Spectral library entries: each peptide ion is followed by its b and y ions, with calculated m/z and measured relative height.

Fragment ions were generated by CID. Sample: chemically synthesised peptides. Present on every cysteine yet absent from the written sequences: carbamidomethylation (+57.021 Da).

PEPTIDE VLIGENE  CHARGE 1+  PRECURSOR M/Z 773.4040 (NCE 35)
262.103 Th / 13 <y2+>
326.244 Th / 4 <b3+>
383.265 Th / 4 <b4+>
391.146 Th / 2 <y3+>
448.167 Th / 27 <y4+>
512.308 Th / 37 <b5+>
561.251 Th / 100 <y5+>
626.351 Th / 30 <b6+>
674.336 Th / 6 <y6+>

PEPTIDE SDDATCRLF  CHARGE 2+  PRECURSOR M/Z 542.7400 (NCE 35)
166.086 Th / 21 <y1+>
203.066 Th / 12 <b2+>
279.170 Th / 13 <y2+>
298.155 Th / 1 <y4++>
318.093 Th / 19 <b3+>
348.679 Th / 3 <y5++>
384.197 Th / 4 <y6++>
389.130 Th / 18 <b4+>
403.659 Th / 6 <b7++>
435.271 Th / 16 <y3+>
441.711 Th / 18 <y7++>
460.201 Th / 100 <b8++>
490.178 Th / 18 <b5+>
499.224 Th / 9 <y8++>
595.302 Th / 38 <y4+>
650.209 Th / 6 <b6+>
696.350 Th / 48 <y5+>
767.387 Th / 16 <y6+>
806.310 Th / 22 <b7+>
882.414 Th / 21 <y7+>
919.394 Th / 61 <b8+>

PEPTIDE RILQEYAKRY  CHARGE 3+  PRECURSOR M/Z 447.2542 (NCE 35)
135.600 Th / 29 <b2++>
182.081 Th / 59 <y1+>
233.642 Th / 2 <y3++>
256.171 Th / 3 <b4++>
269.161 Th / 21 <y4++>
270.192 Th / 12 <b2+>
320.692 Th / 5 <b5++>
338.182 Th / 21 <y2+>
350.692 Th / 66 <y5++>
383.277 Th / 38 <b3+>
402.224 Th / 5 <b6++>
415.214 Th / 16 <y6++>
437.743 Th / 90 <b7++>
466.277 Th / 36 <y3+>
479.243 Th / 2 <y7++>
501.790 Th / 9 <b8++>
511.335 Th / 38 <b4+>
535.785 Th / 10 <y8++>
537.314 Th / 100 <y4+>
579.841 Th / 24 <b9++>
592.327 Th / 5 <y9++>
640.378 Th / 83 <b5+>
700.378 Th / 29 <y5+>
803.441 Th / 5 <b6+>
829.420 Th / 10 <y6+>
874.478 Th / 2 <b7+>

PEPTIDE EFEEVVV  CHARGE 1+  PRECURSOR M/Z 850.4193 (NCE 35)
277.118 Th / 2 <b2+>
406.161 Th / 5 <b3+>
535.203 Th / 7 <b4+>
634.272 Th / 57 <b5+>
733.340 Th / 100 <b6+>

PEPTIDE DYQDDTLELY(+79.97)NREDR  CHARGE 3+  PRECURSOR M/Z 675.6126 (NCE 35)
279.098 Th / 9 <b2+>
288.148 Th / 2 <y4++>
290.146 Th / 2 <y2+>
345.170 Th / 2 <y5++>
407.156 Th / 4 <b3+>
419.188 Th / 1 <y3+>
466.685 Th / 6 <y6++>
522.183 Th / 3 <b4+>
523.227 Th / 13 <y7++>
575.290 Th / 5 <y4+>
587.748 Th / 9 <y8++>
637.210 Th / 19 <b5+>
644.290 Th / 25 <y9++>
689.333 Th / 1 <y5+>
694.814 Th / 13 <y10++>
738.258 Th / 2 <b6+>
752.327 Th / 29 <y11++>
803.825 Th / 2 <b12++>
809.841 Th / 100 <y12++>
851.342 Th / 5 <b7+>
868.346 Th / 2 <b13++>
873.870 Th / 40 <y13++>
925.859 Th / 2 <b14++>
932.362 Th / 2 <y6+>
980.384 Th / 3 <b8+>
1045.446 Th / 1 <y7+>

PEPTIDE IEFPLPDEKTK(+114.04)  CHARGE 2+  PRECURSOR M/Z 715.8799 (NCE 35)
243.134 Th / 19 <b2+>
261.156 Th / 3 <y1+>
362.203 Th / 4 <y2+>
390.202 Th / 16 <b3+>
416.214 Th / 8 <y6++>
472.756 Th / 4 <y7++>
487.255 Th / 7 <b4+>
490.298 Th / 4 <y3+>
521.282 Th / 32 <y8++>
585.806 Th / 3 <b10++>
594.817 Th / 100 <y9++>
600.339 Th / 22 <b5+>
619.341 Th / 11 <y4+>
659.338 Th / 9 <y10++>
697.392 Th / 15 <b6+>
734.368 Th / 2 <y5+>
812.419 Th / 4 <b7+>
831.421 Th / 72 <y6+>
941.461 Th / 2 <b8+>
944.505 Th / 6 <y7+>
1041.557 Th / 73 <y8+>
1069.556 Th / 2 <b9+>
1170.604 Th / 4 <b10+>
1188.626 Th / 8 <y9+>

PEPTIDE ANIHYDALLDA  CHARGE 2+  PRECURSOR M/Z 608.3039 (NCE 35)
205.082 Th / 11 <y2+>
318.166 Th / 7 <y3+>
431.250 Th / 2 <y4+>
436.230 Th / 3 <b4+>
449.725 Th / 5 <b8++>
502.287 Th / 4 <y5+>
506.267 Th / 24 <b9++>
515.764 Th / 2 <y9++>
563.780 Th / 100 <b10++>
572.785 Th / 3 <y10++>
599.294 Th / 15 <b5+>
714.321 Th / 2 <b6+>
785.358 Th / 5 <b7+>
898.442 Th / 31 <b8+>
1011.526 Th / 43 <b9+>
1030.520 Th / 6 <y9+>
1126.553 Th / 1 <b10+>

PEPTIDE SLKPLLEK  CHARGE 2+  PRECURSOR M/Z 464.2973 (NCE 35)
147.113 Th / 4 <y1+>
201.123 Th / 6 <b2+>
276.155 Th / 4 <y2+>
329.218 Th / 2 <b3+>
364.239 Th / 37 <y6++>
389.239 Th / 3 <y3+>
391.245 Th / 2 <b7++>
420.781 Th / 7 <y7++>
426.271 Th / 1 <b4+>
502.324 Th / 2 <y4+>
539.355 Th / 2 <b5+>
599.376 Th / 100 <y5+>
652.439 Th / 8 <b6+>
727.471 Th / 42 <y6+>
781.482 Th / 14 <b7+>